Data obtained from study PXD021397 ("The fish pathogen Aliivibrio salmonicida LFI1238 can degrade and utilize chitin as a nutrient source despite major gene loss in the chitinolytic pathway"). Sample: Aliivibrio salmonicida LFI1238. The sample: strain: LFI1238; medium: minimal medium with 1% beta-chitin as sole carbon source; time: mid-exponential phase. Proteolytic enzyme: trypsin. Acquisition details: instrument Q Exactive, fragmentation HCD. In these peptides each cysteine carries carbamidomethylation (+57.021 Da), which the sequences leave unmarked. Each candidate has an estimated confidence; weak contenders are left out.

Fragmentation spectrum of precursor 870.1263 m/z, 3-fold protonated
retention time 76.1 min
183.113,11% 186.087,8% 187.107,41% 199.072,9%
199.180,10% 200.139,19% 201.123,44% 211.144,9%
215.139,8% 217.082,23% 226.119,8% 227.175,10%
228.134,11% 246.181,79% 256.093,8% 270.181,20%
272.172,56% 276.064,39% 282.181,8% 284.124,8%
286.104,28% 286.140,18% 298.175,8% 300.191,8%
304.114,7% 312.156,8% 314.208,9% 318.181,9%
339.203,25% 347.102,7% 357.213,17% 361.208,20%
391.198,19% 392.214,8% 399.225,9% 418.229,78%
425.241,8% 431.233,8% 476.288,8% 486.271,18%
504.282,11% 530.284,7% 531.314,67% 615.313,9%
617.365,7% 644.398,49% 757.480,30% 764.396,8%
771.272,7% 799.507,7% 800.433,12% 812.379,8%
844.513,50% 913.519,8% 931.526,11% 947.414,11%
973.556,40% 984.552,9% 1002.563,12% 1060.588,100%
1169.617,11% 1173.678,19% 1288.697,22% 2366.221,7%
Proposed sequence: SVLGFLSNIASACDISESILLGDVK, probability 0.99
Mods: only the fixed ones
Elemental formula: C114H190N28O39S
Calculated monoisotopic mass: 2607.3466 Da
Mass error: +4.0 ppm
Share of listed intensity explained: 81%
Cleavages seen: 18 of 24
Explained peaks:
int. LS-H2O 183.113
b2 187.107
int. SE-H2O 199.072
int. IL-CO 199.180
int. NI-CO 200.139
int. LS 201.123
int. SE 217.082
int. IL 227.175
int. NI 228.134
y2 246.181
int. VLG 270.181
int. CD 276.064
b3-H2O 282.181
int. SES-H2O 286.104
int. LGD 286.140
b3 300.191
int. SES 304.114
int. SIL 314.208
int. LGF 318.181
b4-H2O 339.203
int. ACD 347.102
b4 357.213
y3 361.208
int. LLGD 399.225
y4 418.229
a5 476.288
b5-H2O 486.271
b5 504.282
y5 531.314
b6 617.365
y6 644.398
y7 757.480
b8-H2O 800.433
y8 844.513
b9-H2O 913.519
b9 931.526
y9 973.556
b10-H2O 984.552
b10 1002.563
y10 1060.588
y11 1173.678
y12 1288.697